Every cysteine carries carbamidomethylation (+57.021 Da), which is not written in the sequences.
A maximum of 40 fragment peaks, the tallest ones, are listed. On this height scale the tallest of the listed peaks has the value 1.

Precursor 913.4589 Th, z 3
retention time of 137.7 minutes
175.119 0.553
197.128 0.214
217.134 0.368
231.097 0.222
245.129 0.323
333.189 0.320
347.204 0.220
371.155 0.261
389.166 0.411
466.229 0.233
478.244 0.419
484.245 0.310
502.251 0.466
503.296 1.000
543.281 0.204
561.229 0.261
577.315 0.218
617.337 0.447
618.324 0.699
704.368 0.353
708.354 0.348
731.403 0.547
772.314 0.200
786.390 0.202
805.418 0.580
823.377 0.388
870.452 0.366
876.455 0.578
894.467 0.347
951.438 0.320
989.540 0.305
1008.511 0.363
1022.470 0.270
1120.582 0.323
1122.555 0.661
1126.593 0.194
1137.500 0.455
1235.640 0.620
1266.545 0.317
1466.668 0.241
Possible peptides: {"ASTEILPFSNDQTVLNNYIDGLTGR": "90%"}
Bonds covered: 11 of 24; From protein: Putative Flp pilus-assembly TadG-like N-terminal domain-containing protein (SPO1742, Q5LSM5); Residues: 270-294; Taxon: Ruegeria pomeroyi; Measured neutral mass: 2737.355 Da; Stretches of unproven order: A1-E4, L6-V14, G21-L22, T23-G24
Peak labels: 175.119 (y1+), 217.134 (int(PF-CO)), 231.097 (int(TE)), 245.129 (int(PF)), 333.189 (y3+), 371.155 (b4-H2O+), 389.166 (b4+), 484.245 (b5-H2O+), 502.251 (b5+), 503.296 (y5+), 561.229 (int(PFSND)), 618.324 (y6+), 731.403 (y7+), 876.455 (y8-H2O+), 894.467 (y8+), 1008.511 (y9+), 1122.555 (y10+), 1235.640 (y11+)
Likely also present: VKDDGILEPFGVSLEDAQDMVMTAR, 3+, precursor 912.78. Ions: 347.204 (y3+), 478.244 (y4+), 577.315 (y5+), 708.354 (y6+), 823.377 (y7+), 870.452 (b8+), 951.438 (y8+), 1022.470 (y9+), 1137.500 (y10+), 1266.545 (y11+), 1466.668 (y13+)

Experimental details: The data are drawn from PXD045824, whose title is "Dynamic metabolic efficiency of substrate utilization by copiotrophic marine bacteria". Species listed for the study: Alteromonas macleodii and Ruegeria pomeroyi DSS-3. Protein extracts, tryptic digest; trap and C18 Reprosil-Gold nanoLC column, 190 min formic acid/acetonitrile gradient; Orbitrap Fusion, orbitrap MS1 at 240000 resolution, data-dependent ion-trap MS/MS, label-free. Sample details: strain: DSS-3; material: cells; medium: glucose + acetate. The enzyme used for digestion was trypsin. Acquisition was done on Orbitrap Fusion.